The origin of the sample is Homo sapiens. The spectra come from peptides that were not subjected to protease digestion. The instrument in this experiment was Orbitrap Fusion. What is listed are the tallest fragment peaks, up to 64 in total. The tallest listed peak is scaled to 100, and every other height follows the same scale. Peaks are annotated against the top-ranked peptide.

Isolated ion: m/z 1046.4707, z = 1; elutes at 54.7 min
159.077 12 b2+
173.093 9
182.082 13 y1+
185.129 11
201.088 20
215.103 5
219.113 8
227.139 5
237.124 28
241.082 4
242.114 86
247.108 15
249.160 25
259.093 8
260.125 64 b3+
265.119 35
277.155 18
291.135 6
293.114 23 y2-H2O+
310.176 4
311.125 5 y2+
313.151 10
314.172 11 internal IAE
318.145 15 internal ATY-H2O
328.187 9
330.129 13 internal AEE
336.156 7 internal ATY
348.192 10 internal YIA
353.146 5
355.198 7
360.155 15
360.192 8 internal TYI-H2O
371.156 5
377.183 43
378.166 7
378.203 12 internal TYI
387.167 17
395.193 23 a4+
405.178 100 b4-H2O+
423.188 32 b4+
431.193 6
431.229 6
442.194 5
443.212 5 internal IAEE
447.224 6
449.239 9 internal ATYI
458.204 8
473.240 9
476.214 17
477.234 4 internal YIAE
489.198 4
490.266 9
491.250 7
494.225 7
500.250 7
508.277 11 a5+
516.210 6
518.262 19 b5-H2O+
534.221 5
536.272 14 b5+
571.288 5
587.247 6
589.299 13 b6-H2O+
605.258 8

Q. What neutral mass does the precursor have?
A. Taking the proton mass 1.00728 off the m/z and then multiplying by 1 gives 1045.463 Da.

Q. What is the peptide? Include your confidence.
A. SATYIAEEY
Conf.: 0.99
Also possible: n/a

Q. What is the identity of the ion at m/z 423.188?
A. Identity of m/z 423.188: b4+ - the first 4 residues (SATY), charge 1+.

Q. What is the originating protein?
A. DNA replication licensing factor MCM3 (MCM3, P25205), residues 586 to 594.

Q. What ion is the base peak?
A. m/z 405.178 = b4-H2O+; the first 4 residues (SATY), charge 1+ after loss of water.